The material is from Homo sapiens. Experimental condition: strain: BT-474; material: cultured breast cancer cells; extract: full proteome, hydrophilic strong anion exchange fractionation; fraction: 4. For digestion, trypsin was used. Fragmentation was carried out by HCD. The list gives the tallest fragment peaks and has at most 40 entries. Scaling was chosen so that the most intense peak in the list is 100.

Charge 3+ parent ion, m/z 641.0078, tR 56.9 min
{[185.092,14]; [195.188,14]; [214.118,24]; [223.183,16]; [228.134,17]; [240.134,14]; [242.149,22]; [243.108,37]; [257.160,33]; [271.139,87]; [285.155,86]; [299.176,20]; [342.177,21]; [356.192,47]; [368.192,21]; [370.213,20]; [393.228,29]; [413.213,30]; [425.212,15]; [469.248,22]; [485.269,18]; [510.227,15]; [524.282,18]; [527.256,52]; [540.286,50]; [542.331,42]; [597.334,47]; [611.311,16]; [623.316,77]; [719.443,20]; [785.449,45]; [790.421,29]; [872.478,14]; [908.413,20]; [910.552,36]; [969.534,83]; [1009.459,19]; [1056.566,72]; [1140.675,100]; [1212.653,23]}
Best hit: (+43.01)-LGGAPAAQGVSPSPSAILER, 90%
Mods: carbamylation on the N-terminus | Elemental formula: C82H137N25O28 | Calculated monoisotopic mass: 1920.0065 Da | Precursor mass error: -2.6 ppm | Backbone bonds with an ion: 8 of 19 | Species: Homo sapiens
Peak annotations: 214.118 (b2), 240.134 (int APA), 271.139 (b3), 285.155 (int QGV), 342.177 (b4), 356.192 (int AQGV), 368.192 (int PAAQ), 393.228 (y7++), 425.212 (int PAAQG), 485.269 (y9++), 524.282 (int PAAQGV), 785.449 (y7), 790.421 (y16++), 872.478 (y8), 969.534 (y9), 1056.566 (y10), 1212.653 (y12)